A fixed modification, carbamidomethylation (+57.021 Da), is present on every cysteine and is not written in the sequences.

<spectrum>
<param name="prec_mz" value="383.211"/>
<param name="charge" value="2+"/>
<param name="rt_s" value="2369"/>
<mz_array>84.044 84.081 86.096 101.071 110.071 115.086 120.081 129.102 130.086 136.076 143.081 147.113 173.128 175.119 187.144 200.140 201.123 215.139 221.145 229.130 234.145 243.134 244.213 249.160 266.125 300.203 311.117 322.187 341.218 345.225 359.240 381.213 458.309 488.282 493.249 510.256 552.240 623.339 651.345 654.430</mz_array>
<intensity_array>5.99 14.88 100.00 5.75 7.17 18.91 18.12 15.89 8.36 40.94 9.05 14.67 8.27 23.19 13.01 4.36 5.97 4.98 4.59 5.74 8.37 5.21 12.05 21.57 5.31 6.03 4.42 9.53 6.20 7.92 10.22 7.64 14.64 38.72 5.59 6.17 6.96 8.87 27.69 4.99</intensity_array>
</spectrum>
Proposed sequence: AALEFSK - almost certain
Mods: none | Calculated mass: 764.4069 Da | Explained intensity: 43% | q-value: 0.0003 | Species: Entamoeba histolytica
Assigned peaks:
84.044  E-H2O immonium
84.081  K-NH3 immonium
86.096  L/I immonium
115.086  a2
120.081  F immonium
129.102  y1-H2O
130.086  y1-NH3
143.081  b2
147.113  y1
234.145  y2
381.213  y3
510.256  y4
623.339  y5
Further peaks fit a co-eluting peptide: VQHQPVLGLR, charge 3, m/z 382.90; its peaks: y1 175.119, y3 345.225, y4 458.309, b4 493.249, y6 654.430

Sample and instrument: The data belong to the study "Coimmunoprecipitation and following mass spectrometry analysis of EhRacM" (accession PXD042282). Organism: Entamoeba histolytica HM-1:IMSS. Recorded for this sample: strain: HM-1:IMSS; material: trophozoites; genotype: HA-EhRacM overexpression; treatment: DSP crosslinking; medium: BIS medium; extract: anti-HA co-immunoprecipitation eluate. Proteins were cut into peptides with trypsin. These spectra were measured on Orbitrap Fusion Lumos.